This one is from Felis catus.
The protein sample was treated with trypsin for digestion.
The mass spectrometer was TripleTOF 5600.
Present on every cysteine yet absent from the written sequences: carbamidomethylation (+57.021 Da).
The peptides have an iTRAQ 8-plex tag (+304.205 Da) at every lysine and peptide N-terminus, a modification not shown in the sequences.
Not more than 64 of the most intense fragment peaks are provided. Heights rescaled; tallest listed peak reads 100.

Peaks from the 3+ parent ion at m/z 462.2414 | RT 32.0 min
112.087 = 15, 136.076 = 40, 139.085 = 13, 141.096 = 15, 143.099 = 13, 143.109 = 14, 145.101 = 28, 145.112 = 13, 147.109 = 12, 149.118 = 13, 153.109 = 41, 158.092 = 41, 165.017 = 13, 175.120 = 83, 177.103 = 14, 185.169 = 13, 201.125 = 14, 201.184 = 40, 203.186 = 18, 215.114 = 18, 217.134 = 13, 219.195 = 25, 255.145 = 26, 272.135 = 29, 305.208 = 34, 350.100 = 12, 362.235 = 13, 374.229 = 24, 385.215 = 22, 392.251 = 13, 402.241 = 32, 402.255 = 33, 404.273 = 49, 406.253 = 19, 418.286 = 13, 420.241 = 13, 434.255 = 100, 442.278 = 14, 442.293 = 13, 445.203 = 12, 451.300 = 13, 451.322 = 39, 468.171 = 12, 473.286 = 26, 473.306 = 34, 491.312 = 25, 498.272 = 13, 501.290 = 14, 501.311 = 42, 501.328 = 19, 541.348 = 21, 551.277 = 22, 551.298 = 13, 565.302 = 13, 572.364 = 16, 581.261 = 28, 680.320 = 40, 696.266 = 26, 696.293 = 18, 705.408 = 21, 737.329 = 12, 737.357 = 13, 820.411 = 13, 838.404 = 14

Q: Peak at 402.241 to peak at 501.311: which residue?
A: Delta = 99.070; match: valine (V) (residue mass 99.068).

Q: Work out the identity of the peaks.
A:
- y1 +R, 175.120
- y3 +LN, 402.241
- y4 +V, 501.311
- y6 +GF, 705.408
- b1 +E, 434.255
- b2 +M, 565.302
- b3 +D, 680.320
- b4 +G, 737.357
- y1-NH3, 158.092
- y2-NH3, 272.135
- y3-NH3, 385.215
- a1, 406.253
- imm R-NH3, 112.087

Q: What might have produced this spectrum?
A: EMDGFVLNR
Conf.: 99%

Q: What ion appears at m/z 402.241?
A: m/z 402.241, ion y3, the last 3 residues (LNR), charge 1+.